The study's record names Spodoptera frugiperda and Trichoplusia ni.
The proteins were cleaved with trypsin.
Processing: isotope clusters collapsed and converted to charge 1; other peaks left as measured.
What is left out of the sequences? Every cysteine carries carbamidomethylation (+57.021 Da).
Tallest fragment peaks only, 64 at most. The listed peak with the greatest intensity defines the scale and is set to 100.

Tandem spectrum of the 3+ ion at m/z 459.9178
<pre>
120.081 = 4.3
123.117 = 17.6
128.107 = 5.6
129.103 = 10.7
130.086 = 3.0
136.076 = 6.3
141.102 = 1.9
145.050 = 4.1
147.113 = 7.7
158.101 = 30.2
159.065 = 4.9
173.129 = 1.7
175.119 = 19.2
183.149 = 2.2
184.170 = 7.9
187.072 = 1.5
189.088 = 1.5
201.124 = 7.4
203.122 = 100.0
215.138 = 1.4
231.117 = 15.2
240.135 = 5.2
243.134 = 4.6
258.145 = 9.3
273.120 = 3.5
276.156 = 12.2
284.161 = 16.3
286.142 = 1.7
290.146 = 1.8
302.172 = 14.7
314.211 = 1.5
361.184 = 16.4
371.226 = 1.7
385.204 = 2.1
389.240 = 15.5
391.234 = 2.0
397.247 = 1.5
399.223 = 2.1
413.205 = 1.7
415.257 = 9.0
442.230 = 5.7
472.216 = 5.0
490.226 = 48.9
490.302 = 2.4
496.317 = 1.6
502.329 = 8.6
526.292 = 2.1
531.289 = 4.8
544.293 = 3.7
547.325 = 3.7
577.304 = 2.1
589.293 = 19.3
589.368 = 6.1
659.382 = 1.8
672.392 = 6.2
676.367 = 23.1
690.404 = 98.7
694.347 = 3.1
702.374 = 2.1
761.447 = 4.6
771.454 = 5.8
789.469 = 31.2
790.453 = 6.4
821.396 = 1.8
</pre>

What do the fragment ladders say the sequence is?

The 3+ precursor ion, m/z 459.9178, has neutral mass 1376.732 Da.

Take water plus a proton (19.018) as the start and read the y series from the C-terminus:
y1 175.119: +156.101 = R
y2 290.146: +115.027 = D
y3 361.184: +71.038 = A
y4 490.226: +129.042 = E
y5 589.293: +99.067 = V
y6 702.374: +113.081 = L/I
From the last y ion up to MH+: 675.36 = a gap that this step does not resolve

b series read N-terminus first; origin at a proton (1.007):
b? 391.234: +390.227 = a gap that this step does not resolve
b? 490.302: +99.068 = V
b? 547.325: +57.023 = G
b? 676.367: +129.042 = E

Reading, N- to C-terminus: (390.227 Da)VGELVEADR (unresolved stretches are given as masses). I and L are not distinguished.

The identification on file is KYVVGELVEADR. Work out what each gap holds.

The gap of 390.227 is KYV, calculated 390.227.
Its calculated mass is 1376.730 Da, and the precursor gives 1376.732.

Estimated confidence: 99%
Fragment ions: 136.076 = imm Y; 175.119 = y1+; 273.120 = y2-NH3+; 286.142 = y5-H2O++; 290.146 = y2+; 361.184 = y3+; 391.234 = b3+; 399.223 = internal VGEL; 472.216 = y4-H2O+; 490.226 = y4+; 490.302 = b4+; 547.325 = b5+; 589.293 = y5+; 676.367 = b6+; 702.374 = y6+